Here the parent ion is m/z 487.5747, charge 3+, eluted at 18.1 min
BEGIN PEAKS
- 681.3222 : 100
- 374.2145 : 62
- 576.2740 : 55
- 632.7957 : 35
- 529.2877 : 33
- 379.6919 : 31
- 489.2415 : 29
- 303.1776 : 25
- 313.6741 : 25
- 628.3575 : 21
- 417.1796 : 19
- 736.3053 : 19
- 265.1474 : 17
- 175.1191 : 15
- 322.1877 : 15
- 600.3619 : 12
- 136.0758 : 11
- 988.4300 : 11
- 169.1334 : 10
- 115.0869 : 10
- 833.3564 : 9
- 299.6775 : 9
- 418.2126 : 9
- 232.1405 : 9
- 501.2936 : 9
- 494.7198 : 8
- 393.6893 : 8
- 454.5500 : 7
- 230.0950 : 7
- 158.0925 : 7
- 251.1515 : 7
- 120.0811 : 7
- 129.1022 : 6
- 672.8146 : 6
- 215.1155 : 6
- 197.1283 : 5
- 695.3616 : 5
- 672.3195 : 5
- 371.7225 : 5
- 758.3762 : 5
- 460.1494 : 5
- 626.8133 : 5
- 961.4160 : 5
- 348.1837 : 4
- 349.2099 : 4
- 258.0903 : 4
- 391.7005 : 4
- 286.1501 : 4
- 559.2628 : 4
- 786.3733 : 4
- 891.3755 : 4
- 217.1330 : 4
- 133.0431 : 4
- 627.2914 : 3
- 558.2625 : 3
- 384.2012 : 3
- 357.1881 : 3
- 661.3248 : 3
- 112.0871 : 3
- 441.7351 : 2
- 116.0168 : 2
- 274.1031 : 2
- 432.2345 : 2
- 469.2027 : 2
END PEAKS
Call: VPFRGAPC(cam)SDAAGR [confident]
PTMs: carbamidomethylation on C8 | Formula: C61H97N21O19S | Mass error: +2.2 ppm | Share of listed intensity explained: 70% | Neutral mass: 1459.702 Da
Ions assigned:
* 681.3222 = y13^2+
* 374.2145 = y4
* 576.2740 = y6
* 632.7957 = y12^2+
* 529.2877 = PFRGA internal
* 489.2415 = y5
* 303.1776 = y3
* 628.3575 = b6
* 417.1796 = y8^2+
* 736.3053 = y7
* 175.1191 = y1
* 600.3619 = a6
* 169.1334 = a2
* 833.3564 = y8
* 232.1405 = y2
* 454.5500 = y13^3+
* 230.0950 = PC(cam)-28 internal
* 158.0925 = y1-17
* 120.0811 = imm F
* 672.8146 = y13-17^2+
* 215.1155 = y2-17
* 197.1283 = b2
* 672.3195 = y13-18^2+
* 460.1494 = PC(cam)SD internal
* 961.4160 = y10
* 258.0903 = PC(cam) internal
* 286.1501 = y3-17
* 559.2628 = y11^2+
* 133.0431 = imm C(cam)
* 558.2625 = y6-18
* 357.1881 = y4-17
* 112.0871 = imm R-17
* 274.1031 = SDA internal
* 432.2345 = FRGA internal

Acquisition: Organism(s): Homo sapiens. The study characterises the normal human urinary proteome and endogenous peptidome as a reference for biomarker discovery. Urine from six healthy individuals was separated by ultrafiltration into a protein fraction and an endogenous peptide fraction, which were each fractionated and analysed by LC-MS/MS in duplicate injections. The sample: material: urine; clinical group: healthy; extract: protein fraction (ultrafiltration retentate, digested); fraction: fraction 6; method: LC-MS/MS, Q Exactive. Precursors were fragmented using HCD.